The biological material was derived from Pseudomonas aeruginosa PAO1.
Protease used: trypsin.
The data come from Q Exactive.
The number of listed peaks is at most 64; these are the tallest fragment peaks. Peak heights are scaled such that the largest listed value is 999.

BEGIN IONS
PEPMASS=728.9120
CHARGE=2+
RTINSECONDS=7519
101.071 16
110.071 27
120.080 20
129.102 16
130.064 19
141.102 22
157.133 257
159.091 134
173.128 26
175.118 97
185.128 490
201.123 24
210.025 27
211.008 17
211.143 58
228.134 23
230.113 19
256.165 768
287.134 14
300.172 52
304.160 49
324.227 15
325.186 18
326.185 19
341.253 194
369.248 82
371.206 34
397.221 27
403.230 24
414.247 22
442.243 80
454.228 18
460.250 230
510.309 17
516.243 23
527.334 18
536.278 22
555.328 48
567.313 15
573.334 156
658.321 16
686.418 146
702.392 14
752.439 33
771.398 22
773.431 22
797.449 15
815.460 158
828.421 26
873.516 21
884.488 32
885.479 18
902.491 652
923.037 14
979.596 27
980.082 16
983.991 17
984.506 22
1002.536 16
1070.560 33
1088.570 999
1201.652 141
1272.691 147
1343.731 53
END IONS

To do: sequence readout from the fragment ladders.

At charge 2+, a precursor m/z of 728.9120 gives a neutral mass of 1455.809 Da.

y series, reading in from the C-terminus, initial value water plus a proton (19.018):
y1 175.118: +156.100 = R
y2 304.160: +129.042 = E
y3 403.230: +99.070 = V
y4 460.250: +57.020 = G
y5 573.334: +113.084 = L/I
y6 686.418: +113.084 = L/I
y7 815.460: +129.042 = E
y8 902.491: +87.031 = S
y9 1088.570: +186.079 = W
y10 1201.652: +113.082 = L/I
y11 1272.691: +71.039 = A
y12 1343.731: +71.040 = A
Gap from the last y ion to MH+: 113.09 = L/I

b ladder, read from the N-terminal end, beginning with a proton (1.007):
b2 185.128: +184.121 = a gap that could be A + L/I
b3 256.165: +71.037 = A
b4 369.248: +113.083 = L/I
b5 555.328: +186.080 = W
b7 771.398: +216.070 = a gap that could be D + T, or E + S
b8 884.488: +113.090 = L/I

The peptide comes out as IAAIWSEILGVER, calculated mass 1455.809 Da. The mass differences alone cannot distinguish L from I.

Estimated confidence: 99%
Annotated peaks:
a2 157.133
W immonium 159.091
y1 175.118
b2 185.128
b3 256.165
y2-NH3 287.134
int. IW 300.172
y2 304.160
a4 341.253
b4 369.248
int. AIW 371.206
y3 403.230
y4-H2O 442.243
y4 460.250
int. IWSE 516.243
a5 527.334
y9-NH3(2+) 536.278
b5 555.328
y5 573.334
y6 686.418
b7 771.398
y7-H2O 797.449
y7 815.460
b8 884.488
y8 902.491
y9-H2O 1070.560
y9 1088.570
y10 1201.652
y11 1272.691
y12 1343.731